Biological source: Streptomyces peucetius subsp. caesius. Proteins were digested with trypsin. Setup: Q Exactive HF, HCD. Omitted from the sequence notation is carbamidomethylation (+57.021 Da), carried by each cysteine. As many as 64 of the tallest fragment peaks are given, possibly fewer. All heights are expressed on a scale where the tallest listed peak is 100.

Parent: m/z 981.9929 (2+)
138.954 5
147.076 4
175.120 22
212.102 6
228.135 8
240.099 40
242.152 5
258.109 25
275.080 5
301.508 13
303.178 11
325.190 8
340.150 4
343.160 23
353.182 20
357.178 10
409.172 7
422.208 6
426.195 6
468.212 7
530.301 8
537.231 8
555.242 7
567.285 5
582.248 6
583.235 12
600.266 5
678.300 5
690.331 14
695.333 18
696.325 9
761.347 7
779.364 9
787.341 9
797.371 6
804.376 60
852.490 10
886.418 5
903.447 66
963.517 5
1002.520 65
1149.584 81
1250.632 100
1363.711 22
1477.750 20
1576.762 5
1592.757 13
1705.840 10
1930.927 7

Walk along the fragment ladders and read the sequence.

Neutral mass 1961.971 Da (precursor m/z 981.9929, 2+).

y ions: C-terminus first, starting mass water plus a proton (19.018):
y1 175.120: +156.102 = R
y2 303.178: +128.058 = Q
y4 530.301: +227.123 = a gap, perhaps A + R, or L/I + N, or Q + V
y5 690.331: +160.030 = C(+57.02)
y6 804.376: +114.045 = N
y7 903.447: +99.071 = V
y8 1002.520: +99.073 = V
y9 1149.584: +147.064 = F
y10 1250.632: +101.048 = T
y11 1363.711: +113.079 = L/I
y12 1477.750: +114.039 = N
y13 1592.757: +115.007 = D
y14 1705.840: +113.083 = L/I
Step from the last y ion to MH+: 257.14 = a gap, perhaps E + K, or R + T

Reading from the N-terminal end, the b series starts at a proton (1.007):
b2 258.109: +257.102 = a gap, perhaps A + W, or C(+57.02) + P, or E + Q
b 600.266: +342.157 = an unread stretch

These steps get as far as [257.102]LDNLTFVVNC[227.123]QR, leaving the gaps open. Each L may be isoleucine.

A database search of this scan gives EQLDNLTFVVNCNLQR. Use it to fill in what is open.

EQ weighs 257.101, for the gap of 257.102.
NL weighs 227.127, for the gap of 227.123.
Its calculated mass is 1961.963 Da, and the precursor gives 1961.971.

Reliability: 99%
Interpreted peaks:
y1 175.120
y2 303.178
y4 530.301
y5 690.331
y6 804.376
y7 903.447
y8 1002.520
y9 1149.584
y10 1250.632
y11 1363.711
y12 1477.750
y13 1592.757
y14 1705.840
b2 258.109
b5 600.266
y6-NH3 787.341
y7-NH3 886.418
b2-H2O 240.099
b3-H2O 353.182
b4-H2O 468.212
b5-H2O 582.248
b5-NH3 583.235
b6-H2O 695.333
b6-NH3 696.325
b7-NH3 797.371
internal NL 228.135
internal QL 242.152
internal NC 275.080
internal LDN 343.160
internal QLD 357.178